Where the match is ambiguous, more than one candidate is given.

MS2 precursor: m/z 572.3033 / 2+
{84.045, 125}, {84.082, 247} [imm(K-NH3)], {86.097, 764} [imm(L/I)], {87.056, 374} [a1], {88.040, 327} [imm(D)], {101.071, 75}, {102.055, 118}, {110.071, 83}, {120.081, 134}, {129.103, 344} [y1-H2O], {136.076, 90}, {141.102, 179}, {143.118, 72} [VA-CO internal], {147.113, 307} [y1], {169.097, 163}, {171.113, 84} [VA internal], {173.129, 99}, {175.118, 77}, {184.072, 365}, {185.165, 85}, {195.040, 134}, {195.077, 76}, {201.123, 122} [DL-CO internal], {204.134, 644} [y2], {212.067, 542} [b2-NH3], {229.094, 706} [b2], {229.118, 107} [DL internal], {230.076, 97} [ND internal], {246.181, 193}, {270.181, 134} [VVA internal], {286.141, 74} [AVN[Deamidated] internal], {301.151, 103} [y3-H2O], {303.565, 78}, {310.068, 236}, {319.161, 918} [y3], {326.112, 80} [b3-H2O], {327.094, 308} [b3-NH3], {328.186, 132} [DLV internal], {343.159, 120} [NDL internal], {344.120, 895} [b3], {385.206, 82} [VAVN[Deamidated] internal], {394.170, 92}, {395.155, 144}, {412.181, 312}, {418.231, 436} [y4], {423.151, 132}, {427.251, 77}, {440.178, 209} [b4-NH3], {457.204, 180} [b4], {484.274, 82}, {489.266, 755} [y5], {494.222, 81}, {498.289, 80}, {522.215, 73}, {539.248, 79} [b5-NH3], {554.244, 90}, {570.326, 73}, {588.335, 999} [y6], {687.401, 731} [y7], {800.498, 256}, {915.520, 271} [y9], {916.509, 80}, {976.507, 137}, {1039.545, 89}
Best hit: NNDLVVAVN[Deamidated]GK, 0.99
Calculated monoisotopic mass: 1142.5932 Da
Precursor mass error: -1.0 ppm
Intensity explained: 73%
Cleavages seen: 9 of 10
Source protein: Na(+)/H(+) exchange regulatory cofactor NHE-RF3 (PDZK1, Q3T0X8)
Protein positions: 283-293
Measured neutral mass: 1142.592 Da

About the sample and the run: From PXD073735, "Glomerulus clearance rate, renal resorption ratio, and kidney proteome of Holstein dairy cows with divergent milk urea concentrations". The sample analysed here came from Bos taurus. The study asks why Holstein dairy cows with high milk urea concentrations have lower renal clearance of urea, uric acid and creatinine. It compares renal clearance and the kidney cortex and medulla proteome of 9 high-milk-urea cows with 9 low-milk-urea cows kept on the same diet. Conditions of this sample: strain: German Holstein; material: kidney cortex and medulla; medium: total mixed ration, 15% crude protein. The digesting enzyme was trypsin. Mass spectrometer: Q Exactive HF.